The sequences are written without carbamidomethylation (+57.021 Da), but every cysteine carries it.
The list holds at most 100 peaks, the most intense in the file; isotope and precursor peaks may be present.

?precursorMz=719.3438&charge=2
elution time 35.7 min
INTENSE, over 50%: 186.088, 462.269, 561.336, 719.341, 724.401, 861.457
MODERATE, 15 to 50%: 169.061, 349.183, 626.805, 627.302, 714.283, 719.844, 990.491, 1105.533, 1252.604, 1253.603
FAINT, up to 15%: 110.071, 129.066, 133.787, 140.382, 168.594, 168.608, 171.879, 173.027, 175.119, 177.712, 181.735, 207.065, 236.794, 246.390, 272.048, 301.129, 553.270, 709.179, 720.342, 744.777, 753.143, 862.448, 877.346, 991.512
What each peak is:
175.119,y1
349.183,y3
462.269,y4
561.336,y5
724.401,y6
861.457,y7
990.491,y8
1105.533,y9
553.270,y9++
1252.604,y10
626.805,y10++
186.088,b2
714.283,b6
877.346,b7
169.061,b2-NH3
719.341,parent++
301.129,int HY
110.071,immonium H
719.844,parent++ 13C
720.342,parent++ 13C2
1253.603,y10 13C
Call: GQFDEHYVLSSR (99%)
Modified residues: none | Chemical formula: C63H92N18O21 | Matched intensity: 80% | Precursor neutral mass: 1436.673 Da

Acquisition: Organism(s): Homo sapiens. Method used for fragmentation: HCD.